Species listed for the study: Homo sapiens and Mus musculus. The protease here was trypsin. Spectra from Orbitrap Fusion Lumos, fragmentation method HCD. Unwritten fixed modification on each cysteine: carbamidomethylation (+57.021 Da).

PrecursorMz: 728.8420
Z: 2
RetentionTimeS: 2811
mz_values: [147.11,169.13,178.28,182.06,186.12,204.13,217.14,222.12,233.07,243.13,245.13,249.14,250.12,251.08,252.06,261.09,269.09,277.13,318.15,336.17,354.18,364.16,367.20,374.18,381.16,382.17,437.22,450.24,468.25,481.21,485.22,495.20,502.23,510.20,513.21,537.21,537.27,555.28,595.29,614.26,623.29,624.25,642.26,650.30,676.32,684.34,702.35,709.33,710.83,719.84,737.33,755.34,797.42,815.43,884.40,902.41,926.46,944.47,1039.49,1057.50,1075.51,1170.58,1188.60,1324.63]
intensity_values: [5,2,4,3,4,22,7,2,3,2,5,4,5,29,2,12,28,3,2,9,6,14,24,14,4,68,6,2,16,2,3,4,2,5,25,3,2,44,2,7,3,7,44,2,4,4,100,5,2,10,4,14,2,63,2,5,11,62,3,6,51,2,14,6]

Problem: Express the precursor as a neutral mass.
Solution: 1455.669 Da, calculated as (m/z − 1.00728) × 2.

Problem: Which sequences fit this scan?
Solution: DH(ox)IMEIFSTYGK (99%)

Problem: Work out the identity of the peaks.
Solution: 147.11 = y(1); 186.12 = y(2)-H2O; 204.13 = y(2); 217.14 = int IM-CO; 243.13 = int EI; 245.13 = int IM; 251.08 = b(2)-H2O; 261.09 = int ME; 269.09 = b(2); 354.18 = a(3); 364.16 = b(3)-H2O; 367.20 = y(3); 374.18 = int IME; 382.17 = b(3); 450.24 = y(4)-H2O; 468.25 = y(4); 485.22 = a(4); 495.20 = b(4)-H2O; 513.21 = b(4); 537.27 = y(5)-H2O; 555.28 = y(5); 614.26 = a(5); 624.25 = b(5)-H2O; 642.26 = b(5); 684.34 = y(6)-H2O; 702.35 = y(6); 719.84 = precursor-H2O²⁺; 737.33 = b(6)-H2O; 755.34 = b(6); 797.42 = y(7)-H2O; 815.43 = y(7); 884.40 = b(7)-H2O; 902.41 = b(7); 926.46 = y(8)-H2O; 944.47 = y(8); 1057.50 = y(9)-H2O; 1075.51 = y(9); 1170.58 = y(10)-H2O; 1188.60 = y(10); 1324.63 = y(11)-NH3

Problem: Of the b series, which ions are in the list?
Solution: b2, b3, b4, b5, b6 and b7.

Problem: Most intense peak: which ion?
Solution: The peak at m/z 702.35 is assigned to y(6), which represents the last 6 residues (FSTYGK), charge 1+.

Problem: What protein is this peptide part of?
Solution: RNA-binding protein with serine-rich domain 1 (RNPS1, Q15287, Homo sapiens), residues 175 to 186 (other genes whose proteins hold it: 1).

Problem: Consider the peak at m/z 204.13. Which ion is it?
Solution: m/z 204.13 is labelled y(2), which refers to the last 2 residues (GK), charge 1+.